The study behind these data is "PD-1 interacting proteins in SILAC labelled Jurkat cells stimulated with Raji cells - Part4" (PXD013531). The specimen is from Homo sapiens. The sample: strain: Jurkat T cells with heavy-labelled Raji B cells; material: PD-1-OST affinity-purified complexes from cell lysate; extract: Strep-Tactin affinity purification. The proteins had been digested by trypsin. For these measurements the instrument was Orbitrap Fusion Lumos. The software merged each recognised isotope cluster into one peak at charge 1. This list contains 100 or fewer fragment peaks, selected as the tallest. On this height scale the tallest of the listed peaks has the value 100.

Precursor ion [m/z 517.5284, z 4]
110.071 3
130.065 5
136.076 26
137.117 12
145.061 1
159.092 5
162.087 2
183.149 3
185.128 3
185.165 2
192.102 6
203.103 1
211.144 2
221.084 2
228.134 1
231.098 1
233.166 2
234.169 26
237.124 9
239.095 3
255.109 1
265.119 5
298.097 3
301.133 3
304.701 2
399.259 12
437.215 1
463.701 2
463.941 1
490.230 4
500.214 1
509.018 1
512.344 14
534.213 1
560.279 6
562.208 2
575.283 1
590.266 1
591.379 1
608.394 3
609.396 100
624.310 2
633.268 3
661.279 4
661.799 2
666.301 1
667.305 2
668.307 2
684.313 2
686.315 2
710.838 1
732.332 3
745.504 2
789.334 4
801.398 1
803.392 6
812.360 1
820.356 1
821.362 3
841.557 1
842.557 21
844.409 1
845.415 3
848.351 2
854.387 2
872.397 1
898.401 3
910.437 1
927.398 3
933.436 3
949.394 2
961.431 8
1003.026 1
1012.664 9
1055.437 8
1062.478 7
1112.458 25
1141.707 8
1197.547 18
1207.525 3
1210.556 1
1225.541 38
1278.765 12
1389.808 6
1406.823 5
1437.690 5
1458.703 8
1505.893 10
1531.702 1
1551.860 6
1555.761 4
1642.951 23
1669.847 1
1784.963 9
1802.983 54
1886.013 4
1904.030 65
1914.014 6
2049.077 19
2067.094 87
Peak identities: [(185.13, "y1"), (399.26, "y3"), (512.34, "y4"), (609.40, "y5"), (745.50, "y6"), (842.56, "y7"), (1012.66, "y9"), (1141.71, "y10"), (1278.77, "y11"), (1406.82, "y12"), (1505.89, "y13"), (1642.95, "y14"), (1802.98, "y15"), (1904.03, "y16"), (265.12, "b2"), (562.21, "b4"), (661.28, "b5"), (789.33, "b6"), (463.70, "b7++"), (1055.44, "b8"), (1112.46, "b9"), (1225.54, "b10"), (661.80, "b11++"), (1458.70, "b12"), (1555.76, "b13"), (591.38, "y5-H2O"), (1389.81, "y12-NH3"), (1784.96, "y15-H2O"), (1886.01, "y16-H2O"), (1207.53, "b10-H2O"), (237.12, "a2"), (534.21, "a4"), (1197.55, "a10"), (2067.09, "p"), (183.15, "int(LP-CO)"), (211.14, "int(LP)"), (228.13, "int(VQ)"), (234.17, "int(PK(+8))"), (298.10, "int(C(cam)H)"), (437.22, "int(HEGL)"), (110.07, "imm H"), (136.08, "imm Y")]
Suggested sequence: YTC(cam)HVQHEGLPK(+8)PLTLR(+10)
Certainty: 0.99
Elemental formula: C79[13C]12H145N21[15N]6O25S
Monoisotopic mass: 2066.0850 Da
Bond coverage: 15 of 16
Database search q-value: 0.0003
Neutral mass: 2066.084 Da
Residues whose order the peaks leave open: T15-L16